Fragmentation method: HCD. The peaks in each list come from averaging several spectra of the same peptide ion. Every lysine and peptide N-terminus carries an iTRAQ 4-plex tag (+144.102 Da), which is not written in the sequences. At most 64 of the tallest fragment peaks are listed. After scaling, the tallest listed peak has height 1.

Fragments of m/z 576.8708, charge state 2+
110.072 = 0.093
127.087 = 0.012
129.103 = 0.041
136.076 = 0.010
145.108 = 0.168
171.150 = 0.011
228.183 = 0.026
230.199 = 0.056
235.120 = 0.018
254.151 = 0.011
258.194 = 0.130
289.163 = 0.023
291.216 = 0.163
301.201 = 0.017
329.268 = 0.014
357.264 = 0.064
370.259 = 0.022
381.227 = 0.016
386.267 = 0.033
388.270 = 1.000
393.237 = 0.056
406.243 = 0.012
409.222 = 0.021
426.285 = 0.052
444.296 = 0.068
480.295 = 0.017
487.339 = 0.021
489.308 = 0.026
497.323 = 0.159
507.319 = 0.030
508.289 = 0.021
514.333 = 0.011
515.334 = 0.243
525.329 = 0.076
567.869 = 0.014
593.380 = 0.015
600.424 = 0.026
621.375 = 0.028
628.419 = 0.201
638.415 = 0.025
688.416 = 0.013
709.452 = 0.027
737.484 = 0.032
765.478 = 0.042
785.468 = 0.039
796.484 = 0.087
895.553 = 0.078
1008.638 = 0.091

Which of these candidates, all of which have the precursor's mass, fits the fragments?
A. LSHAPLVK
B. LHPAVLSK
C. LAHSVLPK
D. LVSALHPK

(D)

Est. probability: 0.99
Annotation: imm(H) (110.072) | cleaved tag (145.108) | a1 (230.199) | HP internal (235.120) | b1 (258.194) | y1 (291.216) | a2 (329.268) | b2 (357.264) | y2-H2O (370.259) | y2 (388.270) | SALH internal (409.222) | b3-H2O (426.285) | b3 (444.296) | a4 (487.339) | b4-H2O (497.323) | y3-H2O (507.319) | b4 (515.334) | y3 (525.329) | precursor-H2O^2+ (567.869) | a5 (600.424) | b5 (628.419) | y4 (638.415) | y5 (709.452) | a6 (737.484) | b6 (765.478) | y6 (796.484) | y7 (895.553)